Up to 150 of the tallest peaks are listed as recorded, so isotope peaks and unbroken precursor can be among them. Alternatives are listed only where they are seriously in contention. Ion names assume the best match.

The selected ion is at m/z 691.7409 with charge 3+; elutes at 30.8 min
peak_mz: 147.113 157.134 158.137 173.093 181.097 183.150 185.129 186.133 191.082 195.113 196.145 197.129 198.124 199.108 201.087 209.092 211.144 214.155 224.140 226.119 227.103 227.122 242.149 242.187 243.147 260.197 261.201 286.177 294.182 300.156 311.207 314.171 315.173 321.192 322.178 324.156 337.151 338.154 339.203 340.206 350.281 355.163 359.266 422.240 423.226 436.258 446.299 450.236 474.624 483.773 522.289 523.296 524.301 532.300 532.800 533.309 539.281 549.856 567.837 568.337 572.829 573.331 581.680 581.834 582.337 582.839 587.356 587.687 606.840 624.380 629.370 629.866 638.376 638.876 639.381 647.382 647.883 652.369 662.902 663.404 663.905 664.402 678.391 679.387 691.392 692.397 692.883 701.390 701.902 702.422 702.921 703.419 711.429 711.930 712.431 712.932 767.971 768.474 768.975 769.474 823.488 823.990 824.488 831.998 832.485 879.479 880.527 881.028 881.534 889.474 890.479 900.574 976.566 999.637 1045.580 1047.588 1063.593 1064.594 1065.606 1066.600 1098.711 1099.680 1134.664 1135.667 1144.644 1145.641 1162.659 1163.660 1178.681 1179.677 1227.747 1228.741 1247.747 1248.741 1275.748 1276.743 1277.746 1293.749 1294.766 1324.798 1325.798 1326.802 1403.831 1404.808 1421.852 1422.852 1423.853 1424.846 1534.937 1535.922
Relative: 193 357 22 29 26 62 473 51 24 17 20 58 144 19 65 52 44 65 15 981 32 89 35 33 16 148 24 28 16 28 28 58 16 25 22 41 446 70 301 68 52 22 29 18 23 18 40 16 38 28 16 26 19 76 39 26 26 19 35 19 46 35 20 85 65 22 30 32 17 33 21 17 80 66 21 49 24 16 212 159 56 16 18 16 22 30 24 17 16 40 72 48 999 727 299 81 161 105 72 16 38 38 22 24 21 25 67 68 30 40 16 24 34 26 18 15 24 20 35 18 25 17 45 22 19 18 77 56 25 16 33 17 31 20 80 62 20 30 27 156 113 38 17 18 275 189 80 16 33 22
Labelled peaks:
mz,ion
147.113,y1 +K
260.197,y2 +L
359.266,y3 +V
446.299,y4 +S
900.574,y8
999.637,y9 +V
1098.711,y10 +V
549.856,y10^2+
1227.747,y11 +E
1324.798,y12 +P
662.902,y12^2+
1421.852,y13 +P
711.429,y13^2+
1534.937,y14 +L
767.971,y14^2+
831.998,y15^2+ +Q
880.527,y16^2+ +P
587.356,y16^3+
185.129,b2 +LA
314.171,b3 +E
539.281,b5 +PQ
652.369,b6 +L
242.187,y2-18
1403.831,y13-18
702.422,y13-18^2+
702.921,y13-17^2+
823.488,y15-17^2+
157.134,a2
286.177,a3
173.093,int AE-28
183.150,int LP-28
195.113,int PP
198.124,int PQ-28
199.108,int EP-28
201.087,int AE
209.092,int EP-18
211.144,int LP
214.155,int QL-28
226.119,int PQ
227.103,int EP
242.149,int QL
324.156,int PPE
337.151,int EPQ-18
339.203,int PQL
355.163,int EPQ
423.226,int PPEV
436.258,int PQLP
533.309,int PQLPP
678.391,int PPEVVR
158.137,a2 isotope
186.133,b2 isotope
227.122,int PQ isotope
261.201,y2 isotope
315.173,b3 isotope
338.154,int EPQ-18 isotope
340.206,int PQL isotope
587.687,y16^3+ isotope
663.404,y12^2+ isotope
663.905,y12^2+ 2nd isotope
664.402,y12^2+ 3rd isotope
703.419,y13-17^2+ isotope
711.930,y13^2+ isotope
712.431,y13^2+ 2nd isotope
712.932,y13^2+ 3rd isotope
768.474,y14^2+ isotope
768.975,y14^2+ 2nd isotope
769.474,y14^2+ 3rd isotope
823.990,y15-17^2+ isotope
824.488,y15-17^2+ 2nd isotope
881.028,y16^2+ isotope
881.534,y16^2+ 2nd isotope
1228.741,y11 isotope
1325.798,y12 isotope
1326.802,y12 2nd isotope
1422.852,y13 isotope
1423.853,y13 2nd isotope
1424.846,y13 3rd isotope
Top hit: LAEPQLPPEVVRQGISVLK, 0.99
Modified residues: none
Intensity explained: 79%
Backbone bonds with an ion: 14 of 18
Protein: Multidrug efflux system protein (NITMOv2_0025, A0A0K2G6J6)
Taxon: Nitrospira moscoviensis
Residues whose order the peaks leave open: L1-A2, R12-I15

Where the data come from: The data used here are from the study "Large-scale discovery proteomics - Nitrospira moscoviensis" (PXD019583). Sampled organism(s): Nitrospira moscoviensis. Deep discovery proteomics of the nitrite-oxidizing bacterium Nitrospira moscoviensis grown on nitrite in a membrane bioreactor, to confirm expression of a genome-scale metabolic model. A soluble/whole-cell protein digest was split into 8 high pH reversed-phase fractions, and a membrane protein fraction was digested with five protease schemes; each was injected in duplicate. Cleavage enzyme: trypsin. What were the spectra measured on? Q Exactive.